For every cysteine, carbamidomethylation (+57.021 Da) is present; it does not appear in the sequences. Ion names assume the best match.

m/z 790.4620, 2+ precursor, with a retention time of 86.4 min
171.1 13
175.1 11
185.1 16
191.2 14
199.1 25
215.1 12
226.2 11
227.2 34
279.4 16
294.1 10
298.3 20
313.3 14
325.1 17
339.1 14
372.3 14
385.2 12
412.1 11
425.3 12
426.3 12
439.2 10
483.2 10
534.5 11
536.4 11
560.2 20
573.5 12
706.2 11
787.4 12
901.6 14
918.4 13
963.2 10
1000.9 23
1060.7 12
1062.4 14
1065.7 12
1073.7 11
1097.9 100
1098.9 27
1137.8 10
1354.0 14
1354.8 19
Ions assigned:
175.1: y(1)
560.2: y(6)
901.6: y(9)
1000.9: y(10)
1097.9: y(11)
1354.0: y(14)
227.2: b(2)
298.3: b(3)
483.2: b(5)
1060.7: b(11)-NH3
199.1: a(2)
1098.9: y(11)+i
Rank 1: LLAGQPVDLLGSAAVR
Reliability: 0.90
Mods: none; Formula: C70H122N20O21; Theoretical neutral mass: 1578.9093 Da; Explained intensity: 47%; From protein: Phosphatidylserine decarboxylase (DR_1574, Q9RU22); Residues: 141-156; Taxon: Deinococcus radiodurans

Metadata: For digestion, trypsin was used. Precursor fragmentation: HCD. Low-resolution MS/MS; allow 0.5 m/z on fragment masses.